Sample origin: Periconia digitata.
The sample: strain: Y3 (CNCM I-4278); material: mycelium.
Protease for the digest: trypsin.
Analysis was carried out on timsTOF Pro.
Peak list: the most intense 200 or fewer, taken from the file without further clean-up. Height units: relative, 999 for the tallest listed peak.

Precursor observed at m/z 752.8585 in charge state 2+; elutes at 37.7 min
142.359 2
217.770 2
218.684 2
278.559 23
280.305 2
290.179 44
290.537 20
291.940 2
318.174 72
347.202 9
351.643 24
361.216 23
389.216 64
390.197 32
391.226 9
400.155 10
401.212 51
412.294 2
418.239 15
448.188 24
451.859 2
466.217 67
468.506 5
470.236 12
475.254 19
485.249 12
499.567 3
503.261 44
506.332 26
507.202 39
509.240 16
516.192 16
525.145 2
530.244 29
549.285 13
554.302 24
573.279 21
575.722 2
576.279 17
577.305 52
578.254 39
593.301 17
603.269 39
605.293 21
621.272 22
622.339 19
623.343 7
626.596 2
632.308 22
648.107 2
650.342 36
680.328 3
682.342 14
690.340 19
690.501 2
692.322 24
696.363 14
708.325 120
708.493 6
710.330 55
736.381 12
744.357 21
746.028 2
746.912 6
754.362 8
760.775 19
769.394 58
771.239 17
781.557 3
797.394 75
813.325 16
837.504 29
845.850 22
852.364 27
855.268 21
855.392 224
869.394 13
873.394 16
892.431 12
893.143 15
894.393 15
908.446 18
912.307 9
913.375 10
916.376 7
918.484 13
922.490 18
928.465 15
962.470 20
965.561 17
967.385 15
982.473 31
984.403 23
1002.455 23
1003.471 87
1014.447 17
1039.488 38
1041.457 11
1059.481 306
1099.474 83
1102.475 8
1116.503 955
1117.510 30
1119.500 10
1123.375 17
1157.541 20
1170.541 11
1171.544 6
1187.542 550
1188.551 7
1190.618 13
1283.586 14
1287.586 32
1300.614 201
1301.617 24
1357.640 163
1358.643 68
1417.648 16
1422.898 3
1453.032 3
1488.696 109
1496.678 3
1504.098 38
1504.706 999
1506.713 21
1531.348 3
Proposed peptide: FGLAGGFFNQFDGK
Match probability: 99%
Not ruled out: none
Mods: none; Formula: C72H97N17O19; Calculated monoisotopic mass: 1503.7147 Da; Explained intensity: 71%; Bonds covered: 9 of 13; Protein match: PhoD-like phosphatase domain-containing protein (PDIGIT_LOCUS5597, A0A9W4XTS9); Position in protein: 448-461; Precursor neutral mass: 1503.702 Da
Ions assigned:
290.179  a3
318.174  b3
389.216  b4
485.249  b6-18
503.261  b6
530.244  y9^2
576.279  y5-18
632.308  b7-18
708.325  y6
744.357  prec-17^2
769.394  a8
797.394  b8
855.392  y7
894.393  b9-17
1002.455  y8
1039.488  b10
1041.457  y9-18
1059.481  y9
1099.474  y10-17
1116.503  y10
1117.510  y10 isotope
1187.542  y11
1188.551  y11 isotope
1283.586  b12-18
1300.614  y12
1301.617  y12 isotope
1357.640  y13
1358.643  y13 isotope
1504.706  prec